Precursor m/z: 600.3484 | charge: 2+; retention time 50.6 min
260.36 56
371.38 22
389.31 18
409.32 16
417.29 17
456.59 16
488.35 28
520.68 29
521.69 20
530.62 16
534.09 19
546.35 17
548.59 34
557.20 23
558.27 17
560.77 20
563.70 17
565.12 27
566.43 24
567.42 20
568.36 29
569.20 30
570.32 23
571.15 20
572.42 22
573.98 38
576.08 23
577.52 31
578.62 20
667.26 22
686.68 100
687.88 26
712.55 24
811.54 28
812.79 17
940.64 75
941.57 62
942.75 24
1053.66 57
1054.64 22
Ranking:
1. RLWQQVELK (98%)
Monoisotopic mass: 1198.6822 Da
Precursor mass error: +0.0 ppm
Bonds covered: 4 of 8
Source protein: Protein Daple (CCDC88C, Q9P219)
Position in protein: 843-851
Measured neutral mass: 1198.682 Da
Ion assignments:
260.36 56 y2
371.38 22 y3-H2O
389.31 18 y3
409.32 16 ?
417.29 17 ?
456.59 16 ?
488.35 28 y4
520.68 29 ?
521.69 20 ?
530.62 16 ?
534.09 19 ?
546.35 17 ?
548.59 34 ?
557.20 23 ?
558.27 17 ?
560.77 20 ?
563.70 17 ?
565.12 27 ?
566.43 24 b4-H2O
567.42 20 ?
568.36 29 ?
569.20 30 ?
570.32 23 ?
571.15 20 ?
572.42 22 ?
573.98 38 ?
576.08 23 ?
577.52 31 ?
578.62 20 ?
667.26 22 ?
686.68 100 ?
687.88 26 ?
712.55 24 b5
811.54 28 b6
812.79 17 ?
940.64 75 b7
941.57 62 ?
942.75 24 ?
1053.66 57 b8
1054.64 22 b8 M+1

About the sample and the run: The origin of the sample is Homo sapiens. Sample conditions: strain: 38HK (HPV38 E6/E7-transformed keratinocytes); material: nuclear protein extract; extract: tandem affinity purification (IgG then calmodulin). Proteolytic enzyme: trypsin. Fragmentation by CID; spectra measured on LTQ Orbitrap Elite. Fragment tolerance: 0.5 m/z.